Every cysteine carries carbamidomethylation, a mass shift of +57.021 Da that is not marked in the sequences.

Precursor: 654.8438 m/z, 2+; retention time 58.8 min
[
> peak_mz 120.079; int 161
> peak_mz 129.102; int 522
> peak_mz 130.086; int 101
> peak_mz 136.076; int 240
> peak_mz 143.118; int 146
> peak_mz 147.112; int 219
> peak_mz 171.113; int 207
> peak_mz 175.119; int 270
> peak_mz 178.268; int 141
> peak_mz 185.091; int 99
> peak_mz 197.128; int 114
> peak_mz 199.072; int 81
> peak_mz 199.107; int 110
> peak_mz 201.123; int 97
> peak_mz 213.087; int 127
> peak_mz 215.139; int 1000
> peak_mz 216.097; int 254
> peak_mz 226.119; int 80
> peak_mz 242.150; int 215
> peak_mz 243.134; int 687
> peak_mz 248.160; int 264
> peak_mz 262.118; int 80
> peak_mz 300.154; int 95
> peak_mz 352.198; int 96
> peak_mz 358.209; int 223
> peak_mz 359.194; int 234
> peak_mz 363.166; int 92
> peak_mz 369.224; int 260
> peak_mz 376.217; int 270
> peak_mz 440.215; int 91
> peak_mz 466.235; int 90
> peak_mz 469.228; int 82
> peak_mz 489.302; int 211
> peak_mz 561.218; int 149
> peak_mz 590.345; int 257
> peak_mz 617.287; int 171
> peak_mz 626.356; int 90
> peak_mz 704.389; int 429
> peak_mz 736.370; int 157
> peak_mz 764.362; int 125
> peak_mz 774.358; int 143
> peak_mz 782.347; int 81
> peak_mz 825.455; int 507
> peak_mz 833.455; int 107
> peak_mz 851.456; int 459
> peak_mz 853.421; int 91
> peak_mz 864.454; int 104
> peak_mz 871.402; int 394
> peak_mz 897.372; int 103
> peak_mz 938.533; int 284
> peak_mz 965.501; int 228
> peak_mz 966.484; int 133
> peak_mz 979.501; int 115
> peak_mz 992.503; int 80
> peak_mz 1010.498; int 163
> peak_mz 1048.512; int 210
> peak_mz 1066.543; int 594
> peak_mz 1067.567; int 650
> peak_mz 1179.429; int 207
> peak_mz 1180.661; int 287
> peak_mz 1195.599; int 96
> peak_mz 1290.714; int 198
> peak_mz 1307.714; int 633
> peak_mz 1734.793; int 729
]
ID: LETNFNTLQTK
Confidence: very high, 99%
Modified residues: none; Elemental formula: C57H93N15O20; Bond coverage: 10 of 10; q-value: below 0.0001
Peak assignments: a2+ (215.139), b2+ (243.134), y9+ (1066.543), y1-H2O+ (129.102), y7+ (851.456), y6+ (704.389), y3+ (376.217), y2+ (248.160), y5+ (590.345), y3-NH3+ (359.194), y8+ (965.501), y3-H2O+ (358.209), y1+ (147.112), y4+ (489.302), Imm-F (120.079), y7-H2O+ (833.455), y1-NH3+ (130.086), y10+ (1195.599), int(TNF) (363.166), b4-H2O+ (440.215)
Probable second peptide in the scan: KLEISQLQPPR/2 at m/z 654.89, with y1+ (175.119), y3+ (369.224), y7+ (825.455), y8+ (938.533), y10+ (1180.661)

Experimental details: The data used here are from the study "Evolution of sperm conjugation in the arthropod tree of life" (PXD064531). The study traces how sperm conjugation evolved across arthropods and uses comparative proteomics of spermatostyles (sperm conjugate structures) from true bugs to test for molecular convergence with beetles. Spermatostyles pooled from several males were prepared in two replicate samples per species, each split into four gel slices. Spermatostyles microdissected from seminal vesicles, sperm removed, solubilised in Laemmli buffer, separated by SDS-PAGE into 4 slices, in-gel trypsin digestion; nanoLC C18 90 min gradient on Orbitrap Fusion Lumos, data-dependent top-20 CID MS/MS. The sample: organism: Cuerna striata; material: spermatostyles (pooled from several males); extract: SDS-PAGE gel slice, in-gel tryptic digest; fraction: gel slice 2. Peptides were produced with trypsin as the protease. The experiment used Orbitrap Fusion Lumos as its mass spectrometer.